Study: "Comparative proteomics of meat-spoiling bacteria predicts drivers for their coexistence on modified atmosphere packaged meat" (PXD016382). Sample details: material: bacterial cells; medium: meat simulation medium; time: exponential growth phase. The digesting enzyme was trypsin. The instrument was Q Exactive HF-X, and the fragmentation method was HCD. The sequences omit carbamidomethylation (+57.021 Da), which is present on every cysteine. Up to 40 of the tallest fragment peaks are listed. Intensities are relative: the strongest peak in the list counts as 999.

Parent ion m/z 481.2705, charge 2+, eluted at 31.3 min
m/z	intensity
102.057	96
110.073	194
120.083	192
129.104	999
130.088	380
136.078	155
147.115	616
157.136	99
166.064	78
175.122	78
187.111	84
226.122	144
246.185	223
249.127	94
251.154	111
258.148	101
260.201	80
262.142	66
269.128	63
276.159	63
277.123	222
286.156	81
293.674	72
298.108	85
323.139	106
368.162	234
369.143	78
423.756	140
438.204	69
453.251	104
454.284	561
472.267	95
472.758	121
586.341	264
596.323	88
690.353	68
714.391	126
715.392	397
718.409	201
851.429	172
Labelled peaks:
mz,ion
147.115,y1
260.201,y2
718.409,y6
423.756,y7(2+)
130.088,y1-17
586.341,y5-17
293.674,y5-17(2+)
226.122,b2-18
472.267,p-18(2+)
472.758,p-17(2+)
First choice: DKDTELLK, probability 98%
Molecular formula: C41H72N10O16 | Error: +14.2 ppm | Cleavages seen: 4 of 7 | From protein: ATP-dependent DNA helicase RecQ (BTBSAS_110092, A0A1D2LUS6) | Position in protein: 213-220 | Neutral mass: 960.526 Da